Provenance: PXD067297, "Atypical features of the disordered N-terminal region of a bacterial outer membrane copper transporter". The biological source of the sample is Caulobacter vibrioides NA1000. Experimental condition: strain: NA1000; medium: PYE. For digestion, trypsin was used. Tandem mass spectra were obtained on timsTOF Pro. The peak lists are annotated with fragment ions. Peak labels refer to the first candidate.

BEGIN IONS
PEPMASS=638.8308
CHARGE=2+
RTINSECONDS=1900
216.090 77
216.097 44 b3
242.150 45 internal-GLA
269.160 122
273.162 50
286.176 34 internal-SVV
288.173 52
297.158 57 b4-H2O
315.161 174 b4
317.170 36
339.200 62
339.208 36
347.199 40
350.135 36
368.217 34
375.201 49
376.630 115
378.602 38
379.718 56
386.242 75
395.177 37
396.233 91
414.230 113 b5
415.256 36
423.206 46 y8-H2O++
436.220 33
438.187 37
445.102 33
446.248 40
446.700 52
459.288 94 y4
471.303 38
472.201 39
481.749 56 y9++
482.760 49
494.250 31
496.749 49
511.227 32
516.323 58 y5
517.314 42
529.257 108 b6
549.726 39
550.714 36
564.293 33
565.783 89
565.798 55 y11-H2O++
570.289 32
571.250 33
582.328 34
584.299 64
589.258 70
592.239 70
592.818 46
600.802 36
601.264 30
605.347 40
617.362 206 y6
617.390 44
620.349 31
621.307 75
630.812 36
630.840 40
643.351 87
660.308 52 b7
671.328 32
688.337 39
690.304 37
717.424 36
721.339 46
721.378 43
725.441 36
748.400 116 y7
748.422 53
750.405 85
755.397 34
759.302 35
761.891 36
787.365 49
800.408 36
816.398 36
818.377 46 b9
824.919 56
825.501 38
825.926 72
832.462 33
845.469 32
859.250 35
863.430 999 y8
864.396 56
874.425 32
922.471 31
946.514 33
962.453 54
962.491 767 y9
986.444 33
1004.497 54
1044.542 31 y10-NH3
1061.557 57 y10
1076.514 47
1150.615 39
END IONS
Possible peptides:
#1 AGSVVDMTGLAQK (prob. 0.99)
Modified residues: none
Mass error: -1.8 ppm
Bonds covered: 7 of 12
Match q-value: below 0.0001
Protein match: 2-oxoacid ferredoxin oxidoreductase Vor (vor, A0A0H3CCR2)
Residues: 749-761
Protein's organism: Caulobacter vibrioides